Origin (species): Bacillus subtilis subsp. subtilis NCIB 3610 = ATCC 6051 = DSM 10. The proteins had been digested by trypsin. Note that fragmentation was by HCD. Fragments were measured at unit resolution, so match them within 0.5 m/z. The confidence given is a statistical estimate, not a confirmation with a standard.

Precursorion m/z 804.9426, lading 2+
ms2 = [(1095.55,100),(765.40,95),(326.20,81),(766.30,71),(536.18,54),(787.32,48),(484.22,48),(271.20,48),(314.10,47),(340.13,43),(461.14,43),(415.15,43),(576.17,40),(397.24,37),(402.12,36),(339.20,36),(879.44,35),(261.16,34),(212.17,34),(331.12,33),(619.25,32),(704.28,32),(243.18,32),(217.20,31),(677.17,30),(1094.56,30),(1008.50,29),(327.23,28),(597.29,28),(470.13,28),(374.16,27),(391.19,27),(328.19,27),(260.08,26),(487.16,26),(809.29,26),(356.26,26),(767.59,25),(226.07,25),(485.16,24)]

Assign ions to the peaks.
765.40 = y7, 484.22 = y4, 271.20 = b4, 397.24 = y3, 402.12 = b5, 1094.56 = y10, 597.29 = y5, 374.16 = a5, 260.08 = y2, 487.16 = a6

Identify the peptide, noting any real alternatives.
AAAGMLSELPAISHLK [confident, 99%]

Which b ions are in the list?
b4 and b5.

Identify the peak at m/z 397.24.
m/z: 397.24 | Ion: y3 | Description: the last 3 residues (HLK), charge 1+